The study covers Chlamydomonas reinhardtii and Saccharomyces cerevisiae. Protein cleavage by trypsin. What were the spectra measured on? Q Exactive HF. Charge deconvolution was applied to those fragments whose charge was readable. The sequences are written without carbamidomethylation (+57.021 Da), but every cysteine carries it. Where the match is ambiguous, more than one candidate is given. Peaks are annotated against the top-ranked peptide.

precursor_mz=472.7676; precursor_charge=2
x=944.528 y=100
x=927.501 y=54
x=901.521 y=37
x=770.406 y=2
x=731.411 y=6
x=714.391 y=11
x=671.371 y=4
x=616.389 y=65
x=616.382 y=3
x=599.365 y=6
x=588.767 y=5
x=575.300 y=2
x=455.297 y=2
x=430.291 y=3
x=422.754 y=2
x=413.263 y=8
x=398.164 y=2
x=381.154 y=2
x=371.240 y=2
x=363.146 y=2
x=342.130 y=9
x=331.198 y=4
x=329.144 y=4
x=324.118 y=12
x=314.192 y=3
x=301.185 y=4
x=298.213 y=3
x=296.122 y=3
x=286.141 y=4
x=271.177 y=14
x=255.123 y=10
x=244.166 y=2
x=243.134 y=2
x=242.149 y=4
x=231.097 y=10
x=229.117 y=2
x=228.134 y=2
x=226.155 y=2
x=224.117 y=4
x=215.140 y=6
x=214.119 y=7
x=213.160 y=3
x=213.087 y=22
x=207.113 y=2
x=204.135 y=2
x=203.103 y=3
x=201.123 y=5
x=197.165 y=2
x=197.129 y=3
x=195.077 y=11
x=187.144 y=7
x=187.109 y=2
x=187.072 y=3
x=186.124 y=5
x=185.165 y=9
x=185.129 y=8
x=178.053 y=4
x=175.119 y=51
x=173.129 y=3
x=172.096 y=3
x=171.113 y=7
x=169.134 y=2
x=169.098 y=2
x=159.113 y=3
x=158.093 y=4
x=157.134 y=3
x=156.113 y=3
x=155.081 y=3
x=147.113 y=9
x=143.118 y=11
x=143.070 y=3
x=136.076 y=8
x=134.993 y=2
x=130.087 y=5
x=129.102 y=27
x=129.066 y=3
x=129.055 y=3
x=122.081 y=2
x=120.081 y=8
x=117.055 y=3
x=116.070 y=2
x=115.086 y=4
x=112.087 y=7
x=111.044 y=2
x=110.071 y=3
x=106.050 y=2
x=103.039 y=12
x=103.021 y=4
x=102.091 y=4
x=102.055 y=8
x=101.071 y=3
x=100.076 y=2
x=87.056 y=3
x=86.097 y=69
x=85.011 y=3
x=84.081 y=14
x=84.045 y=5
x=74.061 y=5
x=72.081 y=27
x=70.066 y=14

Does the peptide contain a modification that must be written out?
Yes, the peptide is modified: carbamylation on the N-terminus.

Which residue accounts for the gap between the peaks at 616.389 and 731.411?
The spacing of 115.022 matches aspartate (D), whose residue mass is 115.027.

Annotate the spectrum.
* 175.119 = y1
* 430.291 = y3
* 616.389 = y5
* 731.411 = y6
* 422.754 = y7^2
* 214.119 = b2
* 329.144 = b3
* 770.406 = b7
* 158.093 = y1-NH3
* 314.192 = y2-NH3
* 413.263 = y3-NH3
* 599.365 = y5-NH3
* 714.391 = y6-NH3
* 398.164 = b4-H2O
* 186.124 = a2
* 944.528 = prec
* 72.081 = V immonium
* 86.097 = L/I immonium
* 112.087 = R-NH3 immonium

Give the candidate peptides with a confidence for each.
  [+43.0058]-GIDSVVRR, 85%

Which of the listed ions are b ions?
b2, b3 and b7.

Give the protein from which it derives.
Large ribosomal subunit protein eL32 (RPL32, P38061, Saccharomyces cerevisiae), residues 37 to 44.